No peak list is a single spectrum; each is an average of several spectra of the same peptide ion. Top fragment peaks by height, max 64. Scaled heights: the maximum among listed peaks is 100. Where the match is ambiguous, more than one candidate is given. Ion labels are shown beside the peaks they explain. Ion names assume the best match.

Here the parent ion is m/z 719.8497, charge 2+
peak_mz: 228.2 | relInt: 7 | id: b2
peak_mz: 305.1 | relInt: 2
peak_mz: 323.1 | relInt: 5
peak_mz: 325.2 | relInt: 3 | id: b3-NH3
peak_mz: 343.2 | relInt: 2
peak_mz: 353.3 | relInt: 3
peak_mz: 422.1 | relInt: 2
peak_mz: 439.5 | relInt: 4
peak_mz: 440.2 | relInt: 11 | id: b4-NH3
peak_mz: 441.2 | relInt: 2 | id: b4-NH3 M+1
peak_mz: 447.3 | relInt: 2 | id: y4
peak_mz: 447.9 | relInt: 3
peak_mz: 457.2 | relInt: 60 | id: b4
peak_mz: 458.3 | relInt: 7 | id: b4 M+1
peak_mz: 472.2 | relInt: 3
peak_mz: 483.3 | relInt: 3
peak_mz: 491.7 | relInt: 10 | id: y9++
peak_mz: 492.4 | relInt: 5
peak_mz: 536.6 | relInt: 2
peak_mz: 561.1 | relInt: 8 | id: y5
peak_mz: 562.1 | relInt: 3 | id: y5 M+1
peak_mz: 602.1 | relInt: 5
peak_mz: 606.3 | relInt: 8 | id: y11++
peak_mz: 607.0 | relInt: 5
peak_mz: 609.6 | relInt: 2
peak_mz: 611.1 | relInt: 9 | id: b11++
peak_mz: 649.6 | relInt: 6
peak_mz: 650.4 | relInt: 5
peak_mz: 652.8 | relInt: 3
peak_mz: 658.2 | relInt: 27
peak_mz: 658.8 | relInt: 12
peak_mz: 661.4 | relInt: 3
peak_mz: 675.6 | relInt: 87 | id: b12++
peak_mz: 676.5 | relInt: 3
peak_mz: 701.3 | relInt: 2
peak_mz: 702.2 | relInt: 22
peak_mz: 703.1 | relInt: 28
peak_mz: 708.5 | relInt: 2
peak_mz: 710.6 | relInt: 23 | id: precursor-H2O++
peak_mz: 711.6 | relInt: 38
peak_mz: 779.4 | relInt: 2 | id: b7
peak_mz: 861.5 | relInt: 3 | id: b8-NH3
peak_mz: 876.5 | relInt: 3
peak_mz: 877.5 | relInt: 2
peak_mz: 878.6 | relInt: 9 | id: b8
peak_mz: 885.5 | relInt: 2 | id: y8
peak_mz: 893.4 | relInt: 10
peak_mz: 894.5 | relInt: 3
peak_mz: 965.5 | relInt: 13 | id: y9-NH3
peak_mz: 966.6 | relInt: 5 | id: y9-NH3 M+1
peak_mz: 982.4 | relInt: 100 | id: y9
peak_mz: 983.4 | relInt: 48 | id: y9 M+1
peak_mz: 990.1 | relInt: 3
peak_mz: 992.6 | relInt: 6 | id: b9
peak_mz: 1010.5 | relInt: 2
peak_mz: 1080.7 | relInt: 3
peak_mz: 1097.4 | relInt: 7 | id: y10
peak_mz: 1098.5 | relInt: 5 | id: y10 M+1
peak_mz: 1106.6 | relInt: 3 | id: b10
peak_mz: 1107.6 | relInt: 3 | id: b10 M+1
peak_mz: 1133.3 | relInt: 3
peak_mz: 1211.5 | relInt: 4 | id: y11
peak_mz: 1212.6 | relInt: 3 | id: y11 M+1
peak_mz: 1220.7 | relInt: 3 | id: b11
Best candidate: NLNDPPKVNNNEA
Match confidence: almost certain, 99%
Chemical formula: C59H95N19O23 | Matched intensity: 67% | Order not fixed by the main ion series: N1-L2, P6-K7

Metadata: Organism(s): Plasmodium falciparum. For these spectra the fragmentation method was CID. The fragment scans are low resolution (about ±0.5 m/z).